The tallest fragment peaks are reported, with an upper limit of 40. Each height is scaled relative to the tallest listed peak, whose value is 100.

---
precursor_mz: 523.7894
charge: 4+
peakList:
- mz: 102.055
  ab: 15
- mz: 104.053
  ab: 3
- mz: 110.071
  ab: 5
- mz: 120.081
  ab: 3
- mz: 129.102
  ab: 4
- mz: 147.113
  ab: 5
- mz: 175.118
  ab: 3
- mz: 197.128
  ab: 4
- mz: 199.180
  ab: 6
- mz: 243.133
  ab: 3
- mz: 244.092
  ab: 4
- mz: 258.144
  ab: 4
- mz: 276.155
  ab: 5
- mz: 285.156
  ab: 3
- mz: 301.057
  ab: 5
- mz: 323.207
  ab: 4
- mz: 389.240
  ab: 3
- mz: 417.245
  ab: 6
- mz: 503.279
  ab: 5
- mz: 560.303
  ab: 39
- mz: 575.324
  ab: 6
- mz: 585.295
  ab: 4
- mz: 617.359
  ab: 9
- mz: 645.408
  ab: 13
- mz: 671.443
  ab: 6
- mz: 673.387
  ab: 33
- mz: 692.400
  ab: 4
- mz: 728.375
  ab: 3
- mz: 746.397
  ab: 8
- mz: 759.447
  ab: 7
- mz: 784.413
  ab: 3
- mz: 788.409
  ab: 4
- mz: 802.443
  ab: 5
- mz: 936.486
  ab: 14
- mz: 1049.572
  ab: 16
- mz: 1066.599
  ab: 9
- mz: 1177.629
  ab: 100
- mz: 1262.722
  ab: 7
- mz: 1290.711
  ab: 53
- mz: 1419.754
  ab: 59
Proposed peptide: LREGEITHLQLEIGNLEK
Est. probability: 99%
Elemental formula: C91H154N26O30
Theoretical neutral mass: 2091.1324 Da
Precursor error: -1.9 ppm
Matched intensity: 77%
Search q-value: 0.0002
Protein: TATA element modulatory factor (TMF1, P82094)
Position in protein: 995-1012
Measured neutral mass: 2091.128 Da
Residues whose order the peaks leave open: L1-E5, I6-H8
Fragment assignments:
147.11 y1
276.16 y2
389.24 y3
503.28 y4
560.30 y5
673.39 y6
585.30 b5
936.49 b8
1049.57 b9
1177.63 b10
1290.71 b11
1419.75 b12
129.10 y1-H2O
258.14 y2-H2O
784.41 y7-H2O
1262.72 a11
243.13 internal EI
285.16 internal IGN
102.06 immonium E
110.07 immonium H

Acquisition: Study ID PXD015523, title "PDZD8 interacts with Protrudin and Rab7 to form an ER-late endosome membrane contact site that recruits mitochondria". Sample species: Homo sapiens. Recorded for this sample: strain: HCT116; material: cells; treatment: DSP crosslinking; extract: immunoprecipitation, on-bead tryptic digest. Protein digestion was performed with trypsin. Spectrometer: Q Exactive Plus. Charge deconvolution was applied to those fragments whose charge was readable.